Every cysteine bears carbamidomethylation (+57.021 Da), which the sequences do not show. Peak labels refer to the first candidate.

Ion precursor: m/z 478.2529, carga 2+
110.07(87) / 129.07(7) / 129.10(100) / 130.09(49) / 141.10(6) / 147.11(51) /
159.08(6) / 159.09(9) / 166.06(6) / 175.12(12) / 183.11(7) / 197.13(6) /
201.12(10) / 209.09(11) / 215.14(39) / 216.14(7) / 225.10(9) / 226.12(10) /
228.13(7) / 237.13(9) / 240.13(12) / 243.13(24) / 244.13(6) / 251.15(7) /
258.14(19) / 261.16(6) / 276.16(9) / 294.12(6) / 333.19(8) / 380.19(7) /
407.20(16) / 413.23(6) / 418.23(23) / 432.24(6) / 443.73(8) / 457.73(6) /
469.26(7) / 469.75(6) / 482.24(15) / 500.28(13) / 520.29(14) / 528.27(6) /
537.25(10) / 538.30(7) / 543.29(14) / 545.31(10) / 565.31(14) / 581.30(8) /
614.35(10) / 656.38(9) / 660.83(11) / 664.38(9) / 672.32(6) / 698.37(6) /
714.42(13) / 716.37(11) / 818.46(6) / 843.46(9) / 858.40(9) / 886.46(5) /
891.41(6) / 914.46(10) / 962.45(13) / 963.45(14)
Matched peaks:
m/z 147.11: y_1 +K
m/z 333.19: y_2 +W
m/z 244.13: b_2 +KD
m/z 129.10: y_1-H2O
m/z 130.09: y_1-NH3
m/z 226.12: b_2-H2O
m/z 469.26: precursor-H2O^2+
m/z 380.19: internal-HEL
m/z 110.07: H immonium
m/z 159.09: W immonium
Match: KDHELWK
How sure: doubtful, 35%
Alternative assignments: something unlisted, leaning, 65%
Observed mass: 954.491 Da

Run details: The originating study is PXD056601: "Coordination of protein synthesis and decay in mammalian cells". The sample was sourced from Mus musculus. The protein sample was treated with trypsin for digestion. MS/MS on Orbitrap Exploris 480, fragmentation by HCD.